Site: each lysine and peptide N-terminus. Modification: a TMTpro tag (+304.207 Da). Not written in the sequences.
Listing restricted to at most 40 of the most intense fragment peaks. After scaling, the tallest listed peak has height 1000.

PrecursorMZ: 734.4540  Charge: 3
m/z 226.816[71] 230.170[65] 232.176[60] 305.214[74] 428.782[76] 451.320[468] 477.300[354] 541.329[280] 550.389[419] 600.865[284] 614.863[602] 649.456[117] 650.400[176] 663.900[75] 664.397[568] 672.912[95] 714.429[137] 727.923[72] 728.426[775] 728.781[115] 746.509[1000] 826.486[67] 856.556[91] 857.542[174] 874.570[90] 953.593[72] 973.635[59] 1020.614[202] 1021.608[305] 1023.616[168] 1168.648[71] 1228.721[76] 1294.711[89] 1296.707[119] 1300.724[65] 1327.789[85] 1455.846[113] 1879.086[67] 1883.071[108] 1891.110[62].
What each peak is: 746.509 = y4 | 728.426 = b7²⁺ | 614.863 = b5²⁺ | 664.397 = b6²⁺ | 451.320 = y1 | 550.389 = y2 | 477.300 = b3²⁺ | 541.329 = b4²⁺ | 857.542 = y5-NH3 | 649.456 = y3 | 728.781 = precursor-NH3³⁺ | 1455.846 = b7 | 874.570 = y5 | 1327.789 = b6 | 1228.721 = b5 | 305.214 = intact tag | 953.593 = b3 | 826.486 = b9²⁺ | 973.635 = y6
Assignment: TKDQFVQPVVK [firm, 99%]
Modified residues: only the fixed ones; Formula: C83[13C]21H172N18[15N]6O26; Measured neutral mass: 2200.340 Da

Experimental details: The sample was digested using trypsin. Acquisition was done on Orbitrap Fusion Lumos.